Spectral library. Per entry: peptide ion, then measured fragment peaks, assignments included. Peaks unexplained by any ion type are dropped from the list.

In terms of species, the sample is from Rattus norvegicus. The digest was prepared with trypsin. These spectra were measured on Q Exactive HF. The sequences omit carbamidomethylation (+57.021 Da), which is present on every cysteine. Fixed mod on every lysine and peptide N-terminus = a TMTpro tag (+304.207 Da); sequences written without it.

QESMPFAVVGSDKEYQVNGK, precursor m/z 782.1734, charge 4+
Peak: 136.0757, Intensity: 4 imm(Y)
Peak: 217.1335, Intensity: 15 int(PF-CO)
Peak: 245.1285, Intensity: 12 int(PF)
Peak: 305.2144, Intensity: 5 tag ion
Peak: 316.1654, Intensity: 19 int(PFA)
Peak: 415.2344, Intensity: 4 int(PFAV)
Peak: 433.2727, Intensity: 5 b1
Peak: 451.3202, Intensity: 6 y1
Peak: 508.3416, Intensity: 16 y2
Peak: 605.3577, Intensity: 3 y3-NH3
Peak: 622.3848, Intensity: 26 y3
Peak: 631.3375, Intensity: 9 b3-H2O
Peak: 649.3480, Intensity: 26 b3
Peak: 692.3907, Intensity: 4 int(GSDK)
Peak: 721.4534, Intensity: 16 y4
Peak: 752.3930, Intensity: 10 a4
Peak: 762.3793, Intensity: 23 b4-H2O
Peak: 780.3883, Intensity: 100 b4
Peak: 849.5115, Intensity: 6 y5
Peak: 877.4406, Intensity: 16 b5
Peak: 996.5144, Intensity: 4 a6
Peak: 1012.5764, Intensity: 5 y6
Peak: 1024.5096, Intensity: 24 b6
Peak: 1067.5538, Intensity: 4 a7
Peak: 1095.5468, Intensity: 49 b7
Peak: 1194.6154, Intensity: 17 b8
Peak: 1573.9198, Intensity: 10 y8
Peak: 1688.9476, Intensity: 5 y9
Peak: 1775.9775, Intensity: 11 y10
Peak: 1815.9762, Intensity: 7 y11-NH3
Peak: 1832.9998, Intensity: 46 y11
Peak: 1914.0503, Intensity: 7 y12-H2O
Peak: 1932.0699, Intensity: 28 y12
Peak: 2102.1758, Intensity: 5 y14
Peak: 2114.1096, Intensity: 7 b14
Match confidence: very high, 99%

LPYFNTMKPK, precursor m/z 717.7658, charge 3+
Peak: 120.0808, Intensity: 41 imm(F)
Peak: 136.0758, Intensity: 56 imm(Y)
Peak: 305.2148, Intensity: 58 tag ion
Peak: 390.3039, Intensity: 42 a1
Peak: 418.2989, Intensity: 100 b1
Peak: 451.3202, Intensity: 50 y1
Peak: 548.3732, Intensity: 89 y2
Peak: 678.4150, Intensity: 15 b3
Peak: 825.4771, Intensity: 8 b4
Peak: 939.5293, Intensity: 7 b5
Peak: 980.6737, Intensity: 10 y3
Peak: 1171.6058, Intensity: 8 b7
Peak: 1212.7556, Intensity: 8 y5
Peak: 1473.8715, Intensity: 10 y7
Peak: 1603.9192, Intensity: 14 b8
Peak: 1733.9917, Intensity: 43 y9
Match confidence: very high, 99%

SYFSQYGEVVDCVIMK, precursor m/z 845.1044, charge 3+
Peak: 120.0808, Intensity: 18 imm(F)
Peak: 136.0757, Intensity: 51 imm(Y)
Peak: 187.0714, Intensity: 9 int(GE)
Peak: 216.0979, Intensity: 5 int(SQ)
Peak: 221.0921, Intensity: 6 int(YG)
Peak: 276.0650, Intensity: 5 int(DC)
Peak: 286.1400, Intensity: 5 int(GEV)
Peak: 305.2146, Intensity: 10 tag ion
Peak: 350.1349, Intensity: 16 int(YGE)
Peak: 375.1333, Intensity: 9 int(VDC)
Peak: 392.2467, Intensity: 5 b1
Peak: 451.3201, Intensity: 60 y1
Peak: 555.3103, Intensity: 19 b2
Peak: 582.3607, Intensity: 73 y2
Peak: 695.4451, Intensity: 68 y3
Peak: 702.3787, Intensity: 46 b3
Peak: 771.3997, Intensity: 16 b4-H2O
Peak: 789.4102, Intensity: 28 b4
Peak: 794.5139, Intensity: 13 y4
Peak: 889.4746, Intensity: 7 a5
Peak: 899.4583, Intensity: 24 b5-H2O
Peak: 917.4691, Intensity: 100 b5
Peak: 954.5416, Intensity: 14 y5
Peak: 1052.5397, Intensity: 6 y6-NH3
Peak: 1069.5714, Intensity: 19 y6
Peak: 1080.5330, Intensity: 51 b6
Peak: 1120.5311, Intensity: 5 b7-NH3
Peak: 1137.5547, Intensity: 40 b7
Peak: 1168.6392, Intensity: 10 y7
Peak: 1238.6021, Intensity: 8 a8
Peak: 1248.5800, Intensity: 5 b8-H2O
Peak: 1266.5972, Intensity: 71 b8
Peak: 1365.6655, Intensity: 26 b9
Peak: 1464.7368, Intensity: 7 b10
Match confidence: very high, 99%

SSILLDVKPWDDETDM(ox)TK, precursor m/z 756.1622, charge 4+
Peak: 159.0917, Intensity: 2 imm(W)
Peak: 229.1184, Intensity: 3 int(LD)
Peak: 256.1447, Intensity: 5 int(PW-CO)
Peak: 263.0697, Intensity: 2 int(DM(ox))
Peak: 284.1396, Intensity: 5 int(PW)
Peak: 305.2146, Intensity: 15 tag ion
Peak: 342.2026, Intensity: 3 int(LLD)
Peak: 392.2467, Intensity: 3 b1
Peak: 399.1665, Intensity: 6 int(PWD)
Peak: 451.3201, Intensity: 24 y1
Peak: 479.2787, Intensity: 9 b2
Peak: 514.1937, Intensity: 7 int(PWDD)
Peak: 532.3779, Intensity: 5 int(VK)
Peak: 534.3575, Intensity: 6 y2-H2O
Peak: 552.3679, Intensity: 24 y2
Peak: 564.3680, Intensity: 5 a3
Peak: 574.3520, Intensity: 2 b3-H2O
Peak: 592.3629, Intensity: 35 b3
Peak: 635.4049, Intensity: 6 y3-CH4SO
Peak: 643.2365, Intensity: 4 int(PWDDE)
Peak: 647.4051, Intensity: 12 int(DVK)
Peak: 681.3928, Intensity: 4 y3-H2O
Peak: 699.4037, Intensity: 9 y3
Peak: 705.4471, Intensity: 40 b4
Peak: 750.4323, Intensity: 7 y4-CH4SO
Peak: 760.4890, Intensity: 6 int(LDVK)
Peak: 796.4199, Intensity: 4 y4-H2O
Peak: 814.4293, Intensity: 7 y4
Peak: 818.5310, Intensity: 8 b5
Peak: 851.4793, Intensity: 4 y5-CH4SO
Peak: 897.4681, Intensity: 2 y5-H2O
Peak: 915.4779, Intensity: 4 y5
Peak: 933.5579, Intensity: 28 b6
Peak: 1032.6274, Intensity: 7 b7
Peak: 1210.5754, Intensity: 2 y8-CH4SO
Peak: 1274.5728, Intensity: 3 y8
Peak: 1436.9340, Intensity: 16 a8
Peak: 1446.9191, Intensity: 3 b8-H2O
Peak: 1464.9290, Intensity: 100 b8
Peak: 1493.7092, Intensity: 7 y10-CH4SO
Peak: 1539.6951, Intensity: 4 y10-H2O
Peak: 1557.7065, Intensity: 11 y10
Peak: 1863.0918, Intensity: 5 b11
Peak: 1926.0127, Intensity: 4 y11-CH4SO
Peak: 1978.1166, Intensity: 5 b12
Peak: 1990.0105, Intensity: 3 y11
Peak: 2107.1572, Intensity: 5 b13
Peak: 2140.1060, Intensity: 2 y13-CH4SO
Peak: 2323.2324, Intensity: 4 b15
Match confidence: very high, 99%

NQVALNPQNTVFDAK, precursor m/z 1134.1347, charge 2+
Peak: 305.2145, Intensity: 10 tag ion
Peak: 340.1627, Intensity: 4 int(NPQ)
Peak: 419.2575, Intensity: 17 b1
Peak: 451.3201, Intensity: 25 y1
Peak: 519.3212, Intensity: 8 a2
Peak: 522.3572, Intensity: 50 y2
Peak: 547.3164, Intensity: 37 b2
Peak: 618.3903, Intensity: 15 a3
Peak: 637.3843, Intensity: 25 y3
Peak: 646.3848, Intensity: 55 b3
Peak: 689.4271, Intensity: 6 a4
Peak: 700.3950, Intensity: 3 b4-NH3
Peak: 717.4217, Intensity: 72 b4
Peak: 784.4525, Intensity: 44 y4
Peak: 802.5105, Intensity: 9 a5
Peak: 813.4799, Intensity: 3 b5-NH3
Peak: 830.5054, Intensity: 61 b5
Peak: 883.5214, Intensity: 16 y5
Peak: 916.5536, Intensity: 13 a6
Peak: 927.5219, Intensity: 7 b6-NH3
Peak: 944.5482, Intensity: 100 b6
Peak: 984.5687, Intensity: 15 y6
Peak: 1041.6011, Intensity: 3 b7
Peak: 1098.6121, Intensity: 18 y7
Peak: 1226.6720, Intensity: 4 y8
Peak: 1283.7078, Intensity: 5 b9
Peak: 1305.7057, Intensity: 14 y9-H2O
Peak: 1323.7239, Intensity: 82 y9
Peak: 1384.7509, Intensity: 6 b10
Peak: 1420.7454, Intensity: 6 y10-NH3
Peak: 1437.7668, Intensity: 21 y10
Peak: 1465.8027, Intensity: 3 b11-H2O
Peak: 1483.8206, Intensity: 5 b11
Peak: 1550.8510, Intensity: 9 y11
Peak: 1621.8878, Intensity: 11 y12
Peak: 1720.9609, Intensity: 3 y13
Peak: 1745.9156, Intensity: 7 b13
Peak: 2267.2690, Intensity: 54 parent
Match confidence: very high, 99%